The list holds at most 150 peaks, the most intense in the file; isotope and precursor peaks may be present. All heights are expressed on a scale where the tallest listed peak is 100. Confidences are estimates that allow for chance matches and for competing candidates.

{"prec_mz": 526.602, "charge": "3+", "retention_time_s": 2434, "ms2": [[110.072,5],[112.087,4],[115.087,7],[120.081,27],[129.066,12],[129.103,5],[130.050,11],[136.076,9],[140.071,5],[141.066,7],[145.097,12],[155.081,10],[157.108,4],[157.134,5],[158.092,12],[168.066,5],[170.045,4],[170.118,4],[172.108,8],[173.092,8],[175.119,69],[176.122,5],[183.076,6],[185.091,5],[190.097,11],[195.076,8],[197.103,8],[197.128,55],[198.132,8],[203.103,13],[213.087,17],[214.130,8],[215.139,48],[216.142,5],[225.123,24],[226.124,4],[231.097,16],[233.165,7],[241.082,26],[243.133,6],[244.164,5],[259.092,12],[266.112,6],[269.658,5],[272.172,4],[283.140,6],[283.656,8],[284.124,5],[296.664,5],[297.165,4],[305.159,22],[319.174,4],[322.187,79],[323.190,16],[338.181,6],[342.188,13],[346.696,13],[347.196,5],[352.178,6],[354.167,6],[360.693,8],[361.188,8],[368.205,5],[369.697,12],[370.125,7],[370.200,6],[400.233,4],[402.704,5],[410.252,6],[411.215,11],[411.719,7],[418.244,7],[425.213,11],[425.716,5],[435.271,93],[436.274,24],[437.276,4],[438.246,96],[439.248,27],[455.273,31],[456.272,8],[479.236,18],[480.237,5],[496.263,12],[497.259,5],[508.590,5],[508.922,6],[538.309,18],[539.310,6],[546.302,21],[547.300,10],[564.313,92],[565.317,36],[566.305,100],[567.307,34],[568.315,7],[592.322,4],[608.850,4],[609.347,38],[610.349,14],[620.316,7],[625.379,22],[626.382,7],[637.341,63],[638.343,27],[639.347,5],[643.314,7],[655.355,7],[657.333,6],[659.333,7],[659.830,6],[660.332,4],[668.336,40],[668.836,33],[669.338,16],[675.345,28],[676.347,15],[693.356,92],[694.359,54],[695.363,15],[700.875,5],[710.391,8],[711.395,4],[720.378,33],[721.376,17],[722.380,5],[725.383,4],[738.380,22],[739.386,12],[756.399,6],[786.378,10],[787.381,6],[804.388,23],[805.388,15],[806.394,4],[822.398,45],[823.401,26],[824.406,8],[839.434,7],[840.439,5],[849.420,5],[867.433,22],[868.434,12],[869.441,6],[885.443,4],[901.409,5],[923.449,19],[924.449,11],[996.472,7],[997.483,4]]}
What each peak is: 175.12 is y1 | 322.19 is y2 | 435.27 is y3 | 564.31 is y4 | 693.36 is y5 | 822.40 is y6 | 923.45 is y7 | 157.11 is y1-H2O | 158.09 is y1-NH3 | 305.16 is y2-NH3 | 418.24 is y3-NH3 | 546.30 is y4-H2O | 675.35 is y5-H2O | 804.39 is y6-H2O | 283.14 is b2-NH3 | 272.17 is a2 | 145.10 is int AT-CO | 155.08 is int AT-H2O | 173.09 is int AT | 203.10 is int TE-CO | 213.09 is int TE-H2O | 215.14 is int EL-CO | 225.12 is int EL-H2O | 231.10 is int TE | 241.08 is int EE-H2O | 243.13 is int EL | 259.09 is int EE | 112.09 is immonium R-NH3 | 120.08 is immonium F | 176.12 is y1 isotope | 216.14 is int EL-CO isotope | 226.12 is int EL-H2O isotope | 323.19 is y2 isotope | 436.27 is y3 isotope | 437.28 is y3 2nd isotope | 565.32 is y4 isotope | 676.35 is y5-H2O isotope | 694.36 is y5 isotope | 695.36 is y5 2nd isotope | 805.39 is y6-H2O isotope | 806.39 is y6-H2O 2nd isotope | 823.40 is y6 isotope | 824.41 is y6 2nd isotope | 924.45 is y7 isotope
Call: (+42.01)-RTRQATEEELFR
Reliability: very likely
Mods: acetylation on the N-terminus
Chemical formula: C66H108N22O23
Bonds covered: 7 of 11
Source protein: Probable imidazolonepropionase (AMDHD1, Q96NU7)
Position in protein: 125-136
Taxon: Homo sapiens
Measured neutral mass: 1576.784 Da
Order not fixed by the main ion series: R1-A5

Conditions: Origin (species): Homo sapiens. Fragmentation by HCD.